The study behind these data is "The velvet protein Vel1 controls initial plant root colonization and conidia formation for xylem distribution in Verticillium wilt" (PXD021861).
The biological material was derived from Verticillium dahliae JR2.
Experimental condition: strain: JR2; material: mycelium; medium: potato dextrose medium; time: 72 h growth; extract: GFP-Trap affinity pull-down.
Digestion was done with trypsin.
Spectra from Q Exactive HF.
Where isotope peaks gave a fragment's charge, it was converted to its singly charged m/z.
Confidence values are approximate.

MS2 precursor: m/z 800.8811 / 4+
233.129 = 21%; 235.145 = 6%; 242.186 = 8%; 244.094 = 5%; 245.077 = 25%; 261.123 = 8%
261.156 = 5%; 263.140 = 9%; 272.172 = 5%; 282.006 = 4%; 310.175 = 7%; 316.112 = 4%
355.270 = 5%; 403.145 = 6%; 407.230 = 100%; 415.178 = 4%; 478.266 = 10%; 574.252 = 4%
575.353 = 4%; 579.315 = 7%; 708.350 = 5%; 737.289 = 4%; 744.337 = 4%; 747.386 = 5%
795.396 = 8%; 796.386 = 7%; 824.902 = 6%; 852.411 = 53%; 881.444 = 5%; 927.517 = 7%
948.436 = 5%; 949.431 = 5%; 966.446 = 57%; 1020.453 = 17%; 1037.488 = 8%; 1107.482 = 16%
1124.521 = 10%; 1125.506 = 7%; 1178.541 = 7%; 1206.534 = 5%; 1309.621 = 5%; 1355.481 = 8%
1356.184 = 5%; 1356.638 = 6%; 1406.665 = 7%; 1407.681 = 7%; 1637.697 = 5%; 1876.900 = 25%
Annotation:
m/z 233.129: int PY-CO
m/z 235.145: int VY-CO
m/z 242.186: b2
m/z 244.094: int DAG
m/z 245.077: int DE
m/z 261.123: int PY
m/z 263.140: int VY
m/z 310.175: y2
m/z 316.112: int DEA
m/z 355.270: b3
m/z 403.145: int DTDA
m/z 407.230: y3
m/z 478.266: y4
m/z 579.315: y5
m/z 708.350: y6
m/z 795.396: y7
m/z 796.386: b14++
m/z 824.902: b15++
m/z 852.411: y8
m/z 881.444: b16++
m/z 927.517: b8
m/z 948.436: y9-H2O
m/z 949.431: y27+++
m/z 966.446: y9
m/z 1020.453: y10-NH3
m/z 1037.488: y10
m/z 1107.482: y11-NH3
m/z 1124.521: y11
m/z 1178.541: y12-NH3
m/z 1876.900: b17
Peptide matches: {"IKLDDDKVYVDTDAGLDEASANGSETAPYK": 0.99}
Monoisotopic mass: 3199.5045 Da
Precursor error: -2.9 ppm
Bond coverage: 17 of 29
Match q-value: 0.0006
Source protein: asparagine--tRNA ligase (BJF96_g4563, A0A2J8F0Y1)
Taxon: Verticillium dahliae
Residues the ladder does not order: I1-K2, D4-V8, Y9-A14, E18-A19, Y29-K30